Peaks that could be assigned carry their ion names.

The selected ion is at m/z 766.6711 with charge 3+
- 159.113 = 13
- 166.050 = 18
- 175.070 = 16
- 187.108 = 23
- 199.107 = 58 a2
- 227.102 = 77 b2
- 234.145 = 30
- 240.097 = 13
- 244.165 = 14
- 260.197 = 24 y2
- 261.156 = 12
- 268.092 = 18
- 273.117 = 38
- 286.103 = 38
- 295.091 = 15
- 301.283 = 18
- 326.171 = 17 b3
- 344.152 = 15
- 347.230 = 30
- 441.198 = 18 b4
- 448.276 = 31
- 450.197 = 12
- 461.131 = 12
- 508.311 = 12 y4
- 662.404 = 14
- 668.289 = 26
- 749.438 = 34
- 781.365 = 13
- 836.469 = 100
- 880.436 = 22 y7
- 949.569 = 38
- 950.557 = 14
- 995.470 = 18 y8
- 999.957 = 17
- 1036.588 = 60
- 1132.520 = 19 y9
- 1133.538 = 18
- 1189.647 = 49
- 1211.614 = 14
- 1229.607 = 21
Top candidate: PEVDVM(+15.99)C(+57.02)TAFHDNEETFLK
Assignment confidence: probable, 90%
Molecular formula: C99H148N24O35S2
Intensity explained: 25%
Cleavages seen: 8 of 18
Source protein: Albumin (ALB, P02768)
Protein positions: 142-160
Observed mass: 2296.991 Da
Order taken from the database: P1-E2, V5-F10, N13-E15, T16-F17, L18-K19

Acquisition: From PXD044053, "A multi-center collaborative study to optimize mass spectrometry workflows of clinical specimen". Derived from Homo sapiens. Peptides were produced with trypsin as the protease. The technique used to fragment the peptides was HCD.